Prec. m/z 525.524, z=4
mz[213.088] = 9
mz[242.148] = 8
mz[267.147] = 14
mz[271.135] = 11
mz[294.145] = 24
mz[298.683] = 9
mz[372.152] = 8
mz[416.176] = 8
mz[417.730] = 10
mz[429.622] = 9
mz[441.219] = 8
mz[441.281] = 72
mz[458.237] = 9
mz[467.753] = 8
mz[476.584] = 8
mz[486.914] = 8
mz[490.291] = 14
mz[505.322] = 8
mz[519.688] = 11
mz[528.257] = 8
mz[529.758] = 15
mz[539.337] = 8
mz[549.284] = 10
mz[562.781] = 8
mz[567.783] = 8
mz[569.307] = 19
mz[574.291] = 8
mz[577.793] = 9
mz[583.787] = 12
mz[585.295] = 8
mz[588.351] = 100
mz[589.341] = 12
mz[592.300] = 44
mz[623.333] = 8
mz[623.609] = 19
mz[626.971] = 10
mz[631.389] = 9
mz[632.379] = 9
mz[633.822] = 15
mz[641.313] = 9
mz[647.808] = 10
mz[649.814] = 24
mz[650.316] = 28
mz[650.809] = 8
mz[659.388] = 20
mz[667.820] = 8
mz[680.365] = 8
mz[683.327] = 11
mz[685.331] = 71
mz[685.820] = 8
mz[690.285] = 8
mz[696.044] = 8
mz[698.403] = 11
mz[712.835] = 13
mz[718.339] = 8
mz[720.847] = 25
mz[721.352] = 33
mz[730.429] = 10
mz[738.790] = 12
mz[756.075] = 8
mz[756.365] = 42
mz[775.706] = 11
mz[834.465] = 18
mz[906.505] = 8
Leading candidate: KAIGAFAAADSFDHKKFFQ
Match confidence: 99%
Modified residues: none
Formula: C99H143N25O26
Intensity explained: 59%
Cleavages seen: 10 of 18
Protein: Parvalbumin alpha (Pvalb, P32848)
Species: Mus musculus
Measured neutral mass: 2098.067 Da
Order not shown by the fragments: K1-A5, S11-D13, H14-K15, F18-Q19
Annotation: y2 at 294.15, y3 at 441.22, y4 at 569.31, y6 at 834.47, y6 2+ at 417.73, y9 2+ at 592.30, y10 2+ at 649.81, y11 2+ at 685.33, y12 2+ at 720.85, y13 2+ at 756.37, b5 at 441.28, b6 at 588.35, b7 at 659.39, b8 at 730.43, y5-NH3 at 680.37, y9-NH3 2+ at 583.79, a7 at 631.39, internal AIG at 242.15, internal FDHK at 528.26, y10 2+ iso1 at 650.32, y12 2+ iso1 at 721.35

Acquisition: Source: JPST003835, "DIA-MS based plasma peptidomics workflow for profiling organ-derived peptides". The sample was prepared from Mus musculus. Sample details: material: muscle; extract: endogenous peptide extract. Which protease was used? None; the peptides were measured undigested. Instrument | timsTOF HT.